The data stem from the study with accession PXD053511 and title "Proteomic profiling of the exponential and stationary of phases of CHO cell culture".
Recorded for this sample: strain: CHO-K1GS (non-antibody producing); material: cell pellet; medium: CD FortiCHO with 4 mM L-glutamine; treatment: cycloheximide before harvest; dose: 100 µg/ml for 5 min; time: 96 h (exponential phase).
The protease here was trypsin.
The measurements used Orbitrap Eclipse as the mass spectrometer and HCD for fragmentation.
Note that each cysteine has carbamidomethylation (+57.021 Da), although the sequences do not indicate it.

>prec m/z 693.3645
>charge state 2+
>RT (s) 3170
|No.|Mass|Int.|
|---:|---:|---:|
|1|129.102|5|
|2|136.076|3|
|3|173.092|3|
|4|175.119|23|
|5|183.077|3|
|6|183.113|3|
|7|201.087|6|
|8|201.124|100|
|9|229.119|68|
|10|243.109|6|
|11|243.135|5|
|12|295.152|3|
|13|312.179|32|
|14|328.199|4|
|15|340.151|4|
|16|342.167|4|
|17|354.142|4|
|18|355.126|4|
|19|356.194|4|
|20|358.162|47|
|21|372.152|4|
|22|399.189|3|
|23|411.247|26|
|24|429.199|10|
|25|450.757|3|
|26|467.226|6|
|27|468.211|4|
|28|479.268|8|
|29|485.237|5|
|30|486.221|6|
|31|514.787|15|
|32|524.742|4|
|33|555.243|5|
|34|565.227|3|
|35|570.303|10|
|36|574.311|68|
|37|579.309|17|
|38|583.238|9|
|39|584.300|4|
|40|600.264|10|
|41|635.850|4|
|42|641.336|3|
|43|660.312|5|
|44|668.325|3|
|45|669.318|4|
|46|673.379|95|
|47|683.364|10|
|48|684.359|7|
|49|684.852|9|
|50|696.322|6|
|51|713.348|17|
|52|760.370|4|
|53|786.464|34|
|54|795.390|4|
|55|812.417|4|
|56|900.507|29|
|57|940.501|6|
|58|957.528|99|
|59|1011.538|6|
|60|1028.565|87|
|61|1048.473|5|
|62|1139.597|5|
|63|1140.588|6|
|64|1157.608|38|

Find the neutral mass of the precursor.
Mass (neutral) 1384.714 Da, computed as (m/z − 1.00728) × 2.

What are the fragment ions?
* 175.119 = y1
* 312.179 = y2
* 411.247 = y3
* 574.311 = y4
* 673.379 = y5
* 786.464 = y6
* 900.507 = y7
* 450.757 = y7++
* 957.528 = y8
* 479.268 = y8++
* 1028.565 = y9
* 514.787 = y9++
* 1157.608 = y10
* 579.309 = y10++
* 635.850 = y11++
* 229.119 = b2
* 358.162 = b3
* 429.199 = b4
* 486.221 = b5
* 600.264 = b6
* 713.348 = b7
* 812.417 = b8
* 295.152 = y2-NH3
* 940.501 = y8-NH3
* 1011.538 = y9-NH3
* 1139.597 = y10-H2O
* 1140.588 = y10-NH3
* 570.303 = y10-H2O++
* 340.151 = b3-H2O
* 468.211 = b5-H2O
* 583.238 = b6-NH3
* 696.322 = b7-NH3
* 795.390 = b8-NH3
* 201.124 = a2
* 684.359 = precursor-H2O++
* 684.852 = precursor-NH3++
* 173.092 = internal EA-CO
* 183.077 = internal EA-H2O
* 201.087 = internal EA
* 243.109 = internal AGN
* 243.135 = internal LE
* 356.194 = internal AGNI
* 372.152 = internal EAGN
* 136.076 = Y immonium

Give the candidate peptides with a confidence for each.
  DLEAGNIVYVHR (0.99)